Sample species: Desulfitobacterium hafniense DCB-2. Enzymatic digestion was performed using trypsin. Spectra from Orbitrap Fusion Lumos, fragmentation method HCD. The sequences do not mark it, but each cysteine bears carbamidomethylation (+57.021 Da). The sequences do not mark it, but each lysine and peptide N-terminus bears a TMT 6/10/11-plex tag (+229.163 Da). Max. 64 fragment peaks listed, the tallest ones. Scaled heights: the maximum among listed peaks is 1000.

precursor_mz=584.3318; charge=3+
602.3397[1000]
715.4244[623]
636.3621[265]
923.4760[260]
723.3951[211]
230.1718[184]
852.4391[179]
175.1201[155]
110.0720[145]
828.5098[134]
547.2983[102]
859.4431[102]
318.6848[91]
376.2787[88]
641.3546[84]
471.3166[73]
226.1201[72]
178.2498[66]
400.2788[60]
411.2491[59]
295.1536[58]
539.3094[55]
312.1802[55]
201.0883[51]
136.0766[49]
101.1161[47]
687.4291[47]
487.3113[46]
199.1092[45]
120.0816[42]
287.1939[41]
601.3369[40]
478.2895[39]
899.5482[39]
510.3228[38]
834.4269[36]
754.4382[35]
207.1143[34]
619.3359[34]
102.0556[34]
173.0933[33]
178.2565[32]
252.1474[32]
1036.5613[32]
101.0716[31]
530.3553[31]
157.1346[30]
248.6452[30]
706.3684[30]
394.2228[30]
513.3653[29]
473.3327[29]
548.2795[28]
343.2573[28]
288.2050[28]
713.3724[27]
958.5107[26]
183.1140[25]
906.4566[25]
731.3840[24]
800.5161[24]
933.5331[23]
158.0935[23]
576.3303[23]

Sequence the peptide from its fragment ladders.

With m/z 584.3318 and charge 3+, the precursor has a neutral mass of 1749.974 Da.

The y-ion series, read from the C-terminus, with a start of 19.018 (water plus a proton):
y1 175.1201: +156.1023 = R
y2 312.1802: +137.0601 = H
y3 411.2491: +99.0689 = V
y4 539.3094: +128.0603 = Q
y5 636.3621: +97.0527 = P
y6 723.3951: +87.0330 = S
y7 852.4391: +129.0440 = E
y8 923.4760: +71.0369 = A
y9 1036.5613: +113.0853 = L/I
From the final y ion to the full peptide (MH+): 714.42 = a stretch of undetermined residues

b ladder as read from the N-terminus, with a proton (1.007) as the base:
b1 287.1939: +286.1866 = G with the terminal +229.16
b2 400.2788: +113.0849 = L/I
b3 487.3113: +87.0325 = S
b4 602.3397: +115.0284 = D
b5 715.4244: +113.0847 = L/I
b6 828.5098: +113.0854 = L/I
b7 899.5482: +71.0384 = A

Match: GLSDLLAESPQVHR, calculated mass 1749.958 Da. The steps do not tell L from I, so the letters chosen there are not shown by the ladders.

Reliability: almost certain, 99%
Matched peaks: y1+ 175.1201 | y2+ 312.1802 | y3+ 411.2491 | y4+ 539.3094 | y5+ 636.3621 | y5++ 318.6848 | y6+ 723.3951 | y7+ 852.4391 | y8+ 923.4760 | y9+ 1036.5613 | b1+ 287.1939 | b2+ 400.2788 | b3+ 487.3113 | b4+ 602.3397 | b5+ 715.4244 | b6+ 828.5098 | b7+ 899.5482 | y1-NH3+ 158.0935 | y2-NH3+ 295.1536 | y3-NH3+ 394.2228 | y5-NH3+ 619.3359 | y6-NH3+ 706.3684 | y7-H2O+ 834.4269 | y8-NH3+ 906.4566 | a5+ 687.4291 | a6+ 800.5161 | int AE-CO 173.0933 | int AE 201.0883 | int PQ 226.1201 | imm. Q 101.0716 | imm. E 102.0556 | imm. H 110.0720 | tag ion 230.1718